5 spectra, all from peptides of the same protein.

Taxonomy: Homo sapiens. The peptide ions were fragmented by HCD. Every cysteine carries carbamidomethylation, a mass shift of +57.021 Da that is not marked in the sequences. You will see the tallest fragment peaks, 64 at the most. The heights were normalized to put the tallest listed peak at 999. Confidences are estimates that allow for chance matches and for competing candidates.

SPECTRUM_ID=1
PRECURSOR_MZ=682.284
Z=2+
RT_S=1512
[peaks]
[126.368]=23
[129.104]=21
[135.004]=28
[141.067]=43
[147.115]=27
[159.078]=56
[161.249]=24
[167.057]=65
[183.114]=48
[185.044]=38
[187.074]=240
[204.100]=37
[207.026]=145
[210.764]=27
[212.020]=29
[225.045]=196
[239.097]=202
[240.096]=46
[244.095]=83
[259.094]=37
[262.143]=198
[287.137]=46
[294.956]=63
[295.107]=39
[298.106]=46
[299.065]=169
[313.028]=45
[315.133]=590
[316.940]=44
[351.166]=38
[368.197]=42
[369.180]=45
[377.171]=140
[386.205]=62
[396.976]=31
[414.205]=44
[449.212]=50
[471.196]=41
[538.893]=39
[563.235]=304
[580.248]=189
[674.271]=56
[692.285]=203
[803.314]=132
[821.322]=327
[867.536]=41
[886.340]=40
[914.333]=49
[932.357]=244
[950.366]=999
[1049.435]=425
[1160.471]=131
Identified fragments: [(147.115, "y1"), (262.143, "y2"), (377.171, "y3"), (563.235, "y5"), (692.285, "y6"), (821.322, "y7"), (950.366, "y8"), (1049.435, "y9"), (187.074, "b2"), (315.133, "b3"), (414.205, "b4"), (129.104, "y1-H2O"), (674.271, "y6-H2O"), (803.314, "y7-H2O"), (932.357, "y8-H2O"), (1160.471, "y10-NH3"), (580.248, "y10-H2O^2"), (298.106, "b3-NH3"), (159.078, "a2"), (287.137, "a3"), (386.205, "a4"), (244.095, "int. DQ"), (259.094, "int. EE")]
Suggested sequence: ADQVEEEGEDDK (confident)

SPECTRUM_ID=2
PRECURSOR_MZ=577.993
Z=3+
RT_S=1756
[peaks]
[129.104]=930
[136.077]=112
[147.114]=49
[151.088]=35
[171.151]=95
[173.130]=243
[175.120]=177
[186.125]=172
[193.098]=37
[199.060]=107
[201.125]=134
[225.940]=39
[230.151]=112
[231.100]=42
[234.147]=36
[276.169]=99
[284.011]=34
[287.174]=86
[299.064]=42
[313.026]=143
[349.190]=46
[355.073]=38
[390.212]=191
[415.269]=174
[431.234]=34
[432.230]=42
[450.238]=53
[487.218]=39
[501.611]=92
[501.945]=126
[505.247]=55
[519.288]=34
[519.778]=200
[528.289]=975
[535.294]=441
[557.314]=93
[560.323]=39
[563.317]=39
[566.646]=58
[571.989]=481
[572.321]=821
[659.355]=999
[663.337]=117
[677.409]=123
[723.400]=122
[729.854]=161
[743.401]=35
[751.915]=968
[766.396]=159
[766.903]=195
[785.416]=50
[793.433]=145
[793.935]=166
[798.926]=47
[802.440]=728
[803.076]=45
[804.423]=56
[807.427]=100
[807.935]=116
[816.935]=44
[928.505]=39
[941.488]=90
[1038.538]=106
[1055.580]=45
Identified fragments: [(175.120, "y1"), (390.212, "y4"), (431.234, "y8^2"), (528.289, "y10^2"), (659.355, "y12^2"), (723.400, "y13^2"), (751.915, "y14^2"), (501.611, "y14^3"), (802.440, "y15^2"), (535.294, "y15^3"), (230.151, "b2"), (287.174, "b3"), (415.269, "b4"), (677.409, "b6"), (941.488, "y9-NH3"), (1038.538, "y10-NH3"), (519.288, "y10-H2O^2"), (519.778, "y10-NH3^2"), (743.401, "y14-NH3^2"), (793.433, "y15-H2O^2"), (560.323, "b5-H2O"), (571.989, "prec-H2O^3"), (572.321, "prec-NH3^3"), (173.130, "int. SL-CO"), (186.125, "int. GK"), (201.125, "int. SL"), (349.190, "int. GKY"), (450.238, "int. TGKY"), (136.077, "immonium Y"), (501.945, "y14^3 isotope"), (793.935, "y15-H2O^2 isotope")]
Suggested sequence: KTGKYVPPSLRDGASR (confident)

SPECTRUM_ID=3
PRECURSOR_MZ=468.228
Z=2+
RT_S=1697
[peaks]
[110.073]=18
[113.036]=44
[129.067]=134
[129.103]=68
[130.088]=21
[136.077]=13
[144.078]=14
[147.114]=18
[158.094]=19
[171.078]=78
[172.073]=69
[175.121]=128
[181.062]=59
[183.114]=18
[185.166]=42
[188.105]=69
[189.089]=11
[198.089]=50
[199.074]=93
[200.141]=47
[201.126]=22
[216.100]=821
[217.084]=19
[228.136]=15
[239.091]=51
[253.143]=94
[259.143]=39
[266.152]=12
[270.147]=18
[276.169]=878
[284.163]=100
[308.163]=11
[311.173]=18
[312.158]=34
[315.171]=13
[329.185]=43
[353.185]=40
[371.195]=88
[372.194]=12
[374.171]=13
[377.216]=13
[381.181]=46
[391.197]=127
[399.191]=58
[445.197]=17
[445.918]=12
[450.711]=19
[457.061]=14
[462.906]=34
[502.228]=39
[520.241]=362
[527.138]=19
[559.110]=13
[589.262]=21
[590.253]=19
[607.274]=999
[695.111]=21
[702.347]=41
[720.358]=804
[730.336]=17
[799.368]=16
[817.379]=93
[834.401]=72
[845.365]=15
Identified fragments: [(175.121, "y1"), (276.169, "y2"), (391.197, "y3"), (520.241, "y4"), (607.274, "y5"), (720.358, "y6"), (834.401, "y7"), (216.100, "b2"), (329.185, "b3"), (158.094, "y1-NH3"), (259.143, "y2-NH3"), (374.171, "y3-NH3"), (502.228, "y4-H2O"), (589.262, "y5-H2O"), (590.253, "y5-NH3"), (702.347, "y6-H2O"), (817.379, "y7-NH3"), (198.089, "b2-H2O"), (199.074, "b2-NH3"), (311.173, "b3-H2O"), (312.158, "b3-NH3"), (399.191, "b4-NH3"), (188.105, "a2"), (183.114, "int. LS-H2O"), (189.089, "int. SE-CO"), (200.141, "int. NL-CO"), (201.126, "int. LS"), (217.084, "int. SE"), (228.136, "int. NL"), (315.171, "int. NLS"), (445.197, "int. LSED")]
Suggested sequence: TNLSEDTR (confident)

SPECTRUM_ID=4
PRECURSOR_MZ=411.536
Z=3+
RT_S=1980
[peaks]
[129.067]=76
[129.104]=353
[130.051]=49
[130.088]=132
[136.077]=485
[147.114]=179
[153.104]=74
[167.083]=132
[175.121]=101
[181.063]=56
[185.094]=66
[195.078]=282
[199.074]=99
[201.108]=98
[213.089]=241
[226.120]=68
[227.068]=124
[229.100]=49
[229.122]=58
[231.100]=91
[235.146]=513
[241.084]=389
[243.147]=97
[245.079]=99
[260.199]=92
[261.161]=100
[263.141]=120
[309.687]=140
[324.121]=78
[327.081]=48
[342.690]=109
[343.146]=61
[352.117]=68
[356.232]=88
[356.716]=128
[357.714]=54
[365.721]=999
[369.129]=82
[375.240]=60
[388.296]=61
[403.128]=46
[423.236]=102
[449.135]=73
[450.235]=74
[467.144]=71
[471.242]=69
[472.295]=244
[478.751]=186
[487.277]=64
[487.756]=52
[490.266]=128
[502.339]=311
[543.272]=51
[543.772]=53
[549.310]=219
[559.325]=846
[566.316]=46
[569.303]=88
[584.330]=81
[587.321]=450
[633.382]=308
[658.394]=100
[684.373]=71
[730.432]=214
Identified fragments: [(147.114, "y1"), (260.199, "y2"), (388.296, "y3"), (502.339, "y4"), (633.382, "y5"), (730.432, "y6"), (365.721, "y6^2"), (423.236, "y7^2"), (487.756, "y8^2"), (129.104, "y1-H2O"), (130.088, "y1-NH3"), (478.751, "y8-H2O^2"), (543.272, "y9-H2O^2"), (241.084, "b2-H2O"), (231.100, "a2"), (343.146, "int. PMN"), (356.232, "int. NKL"), (471.242, "int. PMNK"), (487.277, "int. MNKL"), (584.330, "int. PMNKL"), (543.772, "y9-H2O^2 isotope")]
Suggested sequence: EEEDPMNKLK (confident)

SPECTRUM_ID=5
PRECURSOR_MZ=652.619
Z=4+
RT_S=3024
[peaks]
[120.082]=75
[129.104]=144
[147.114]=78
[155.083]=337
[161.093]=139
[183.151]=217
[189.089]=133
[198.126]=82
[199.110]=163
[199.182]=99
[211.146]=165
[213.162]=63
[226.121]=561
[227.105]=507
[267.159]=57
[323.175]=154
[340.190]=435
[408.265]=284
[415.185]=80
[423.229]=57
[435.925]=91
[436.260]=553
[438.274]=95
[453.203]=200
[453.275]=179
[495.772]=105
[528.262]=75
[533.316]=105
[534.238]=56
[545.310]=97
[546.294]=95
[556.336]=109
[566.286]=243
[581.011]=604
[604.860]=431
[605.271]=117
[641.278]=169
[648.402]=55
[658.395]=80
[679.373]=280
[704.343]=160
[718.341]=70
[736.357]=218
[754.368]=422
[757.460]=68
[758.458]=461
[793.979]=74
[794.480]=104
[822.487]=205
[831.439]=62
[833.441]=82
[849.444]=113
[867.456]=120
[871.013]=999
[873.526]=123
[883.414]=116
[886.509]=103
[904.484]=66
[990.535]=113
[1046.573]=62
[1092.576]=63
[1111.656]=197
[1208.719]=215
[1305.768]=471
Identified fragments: [(147.114, "y1"), (545.310, "y5"), (658.395, "y6"), (757.460, "y7"), (886.509, "y8"), (1111.656, "y10"), (556.336, "y10^2"), (1208.719, "y11"), (604.860, "y11^2"), (1305.768, "y12"), (435.925, "y12^3"), (758.458, "y14^2"), (793.979, "y15^2"), (822.487, "y16^2"), (871.013, "y17^2"), (581.011, "y17^3"), (189.089, "b2"), (415.185, "b4"), (641.278, "b6"), (754.368, "b7"), (867.456, "b8"), (1092.576, "b11"), (129.104, "y1-H2O"), (736.357, "b7-H2O"), (849.444, "b8-H2O"), (161.093, "a2"), (155.083, "int. PG"), (183.151, "int. LP-CO"), (199.110, "int. PE-CO"), (211.146, "int. LP"), (213.162, "int. VI"), (226.121, "int. PGA"), (227.105, "int. PE"), (323.175, "int. PGAP"), (340.190, "int. PEL"), (436.260, "int. PGAPL"), (453.203, "int. PEPE"), (453.275, "int. PELL"), (533.316, "int. PGAPLP"), (566.286, "int. PEPEL"), (679.373, "int. PEPELL"), (794.480, "y15^2 isotope")]
Suggested sequence: TSPEPELLPGAPLPPPKEVINGNIK (confident)

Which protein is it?
Eukaryotic translation initiation factor 3 subunit G (EIF3G, O75821).

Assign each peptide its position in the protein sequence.
ADQVEEEGEDDK (13-24), TSPEPELLPGAPLPPPKEVINGNIK (41-65), EEEDPMNKLK (141-150), KTGKYVPPSLRDGASR (209-224), TNLSEDTR (244-251).

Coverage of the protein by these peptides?
Of 320 residues, they cover 71 (22%).